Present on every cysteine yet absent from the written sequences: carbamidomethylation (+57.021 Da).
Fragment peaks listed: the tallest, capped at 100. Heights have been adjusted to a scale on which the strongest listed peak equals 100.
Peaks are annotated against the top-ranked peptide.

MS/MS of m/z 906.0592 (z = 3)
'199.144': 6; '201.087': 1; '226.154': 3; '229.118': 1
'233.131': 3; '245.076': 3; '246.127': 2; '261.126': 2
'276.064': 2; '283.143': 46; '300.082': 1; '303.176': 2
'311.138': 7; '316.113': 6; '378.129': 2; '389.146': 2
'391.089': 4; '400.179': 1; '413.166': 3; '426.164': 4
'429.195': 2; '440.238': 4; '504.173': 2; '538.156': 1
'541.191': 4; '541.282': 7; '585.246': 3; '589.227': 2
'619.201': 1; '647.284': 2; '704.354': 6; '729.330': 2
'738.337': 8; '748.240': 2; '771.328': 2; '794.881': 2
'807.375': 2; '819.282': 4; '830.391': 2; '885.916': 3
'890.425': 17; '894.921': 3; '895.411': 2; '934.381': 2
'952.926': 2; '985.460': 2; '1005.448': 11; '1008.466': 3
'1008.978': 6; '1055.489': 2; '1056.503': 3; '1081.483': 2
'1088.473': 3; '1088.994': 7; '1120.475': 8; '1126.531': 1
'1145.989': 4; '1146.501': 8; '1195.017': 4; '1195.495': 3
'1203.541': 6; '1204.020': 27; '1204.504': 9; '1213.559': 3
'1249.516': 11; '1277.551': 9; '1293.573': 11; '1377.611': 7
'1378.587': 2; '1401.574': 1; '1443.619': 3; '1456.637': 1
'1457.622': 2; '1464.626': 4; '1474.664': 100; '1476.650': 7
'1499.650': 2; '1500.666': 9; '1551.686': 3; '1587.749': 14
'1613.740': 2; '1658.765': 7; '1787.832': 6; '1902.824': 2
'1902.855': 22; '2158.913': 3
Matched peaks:
m/z 303.18: y2
m/z 440.24: y3
m/z 541.28: y4
m/z 890.43: y6
m/z 1005.45: y7
m/z 1120.48: y8
m/z 1249.52: y9
m/z 1377.61: y10
m/z 1474.66: y11
m/z 1587.75: y12
m/z 1787.83: y14
m/z 1902.86: y15
m/z 1008.47: y16 2+
m/z 1145.99: y18 2+
m/z 311.14: b2
m/z 426.16: b3
m/z 541.19: b4
m/z 729.33: y11-NH3 2+
m/z 283.14: a2
m/z 201.09: EA internal
m/z 226.15: PK internal
m/z 229.12: ID internal
m/z 245.08: DE internal
m/z 276.06: DC internal
m/z 316.11: DEA internal
m/z 378.13: FDD internal
m/z 389.15: DCI internal
m/z 391.09: DDC internal
m/z 429.20: IDEA internal
m/z 504.17: DDCI internal
m/z 538.16: FDDC internal
m/z 585.25: PKEDD internal
m/z 771.33: PKEDDW internal
Suggested sequence: YFDDCIDEALPKEDDWYTHQR
Match confidence: 0.99
Other possibilities: none close
Molecular formula: C120H166N30O41S | Error: +0.4 ppm | Backbone bonds with an ion: 16 of 20 | From protein: Amine oxidase domain-containing protein (SMACR_02507, A0A8S8ZV60) | Species: Sordaria macrospora | Precursor neutral mass: 2715.156 Da

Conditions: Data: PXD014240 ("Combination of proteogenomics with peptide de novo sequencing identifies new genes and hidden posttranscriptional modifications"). The origin of the sample is Sordaria macrospora. Sample conditions: strain: R19027 (wild type); genotype: wild type; genome: PRJNA391581; material: mycelium; time: 7 days; medium: BMM liquid medium; method: trypsin digestion, pH 8. Proteins were subjected to digestion with trypsin.